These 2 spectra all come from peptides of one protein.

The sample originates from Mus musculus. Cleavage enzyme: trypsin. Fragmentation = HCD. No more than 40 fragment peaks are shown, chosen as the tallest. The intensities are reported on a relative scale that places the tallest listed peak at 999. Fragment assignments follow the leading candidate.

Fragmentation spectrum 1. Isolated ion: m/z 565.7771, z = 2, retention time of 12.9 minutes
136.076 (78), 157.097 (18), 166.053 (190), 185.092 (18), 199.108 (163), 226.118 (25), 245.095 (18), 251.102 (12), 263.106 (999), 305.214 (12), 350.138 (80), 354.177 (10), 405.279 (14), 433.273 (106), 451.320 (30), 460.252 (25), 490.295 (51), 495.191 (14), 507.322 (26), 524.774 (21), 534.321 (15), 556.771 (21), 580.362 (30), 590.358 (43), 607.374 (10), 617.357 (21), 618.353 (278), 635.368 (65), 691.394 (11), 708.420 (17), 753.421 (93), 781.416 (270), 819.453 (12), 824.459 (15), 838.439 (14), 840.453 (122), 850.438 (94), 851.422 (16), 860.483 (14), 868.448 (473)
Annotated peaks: 166.053 -> y1; 263.106 -> y2; 350.138 -> y3; 433.273 -> b1; 490.295 -> b2; 618.353 -> b3; 781.416 -> b4; 868.448 -> b5; 199.108 -> y2-CH4SO; 245.095 -> y2-H2O; 495.191 -> y4-H2O; 850.438 -> b5-H2O; 851.422 -> b5-NH3; 405.279 -> a1; 590.358 -> a3; 753.421 -> a4; 840.453 -> a5; 556.771 -> p-H2O(2+); 157.097 -> int SP-CO; 185.092 -> int SP; 251.102 -> int YS; 136.076 -> imm. Y; 305.214 -> cleaved tag
Proposed peptides:
1. (+304.21)-QGQYSPM(+15.99) | 99%

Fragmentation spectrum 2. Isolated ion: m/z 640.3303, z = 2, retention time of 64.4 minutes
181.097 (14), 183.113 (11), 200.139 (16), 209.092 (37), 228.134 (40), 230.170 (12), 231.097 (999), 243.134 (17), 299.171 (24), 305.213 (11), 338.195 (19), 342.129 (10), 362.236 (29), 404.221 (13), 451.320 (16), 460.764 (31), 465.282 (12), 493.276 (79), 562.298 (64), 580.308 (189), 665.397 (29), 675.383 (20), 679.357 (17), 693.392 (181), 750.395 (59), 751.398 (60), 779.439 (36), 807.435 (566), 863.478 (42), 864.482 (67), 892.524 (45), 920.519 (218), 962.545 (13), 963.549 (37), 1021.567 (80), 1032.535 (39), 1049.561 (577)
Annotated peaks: 231.097 -> y2; 362.236 -> b1; 493.276 -> b2; 580.308 -> b3; 693.392 -> b4; 807.435 -> b5; 920.519 -> b6; 1049.561 -> b7; 342.129 -> y3-H2O; 562.298 -> b3-H2O; 675.383 -> b4-H2O; 1032.535 -> b7-NH3; 465.282 -> a2; 665.397 -> a4; 779.439 -> a5; 892.524 -> a6; 1021.567 -> a7; 200.139 -> int LN-CO; 228.134 -> int LN; 243.134 -> int LE; 305.213 -> cleaved tag
Proposed peptides:
1. (+304.21)-GMSLNLEPD | 99%

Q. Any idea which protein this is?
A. ATP synthase F(1) complex subunit alpha, mitochondrial (Atp5f1a, Q03265).

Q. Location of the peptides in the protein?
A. GMSLNLEPD (104-112), QGQYSPM (473-479).

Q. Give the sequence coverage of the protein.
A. 16 of 553 residues; coverage 3%.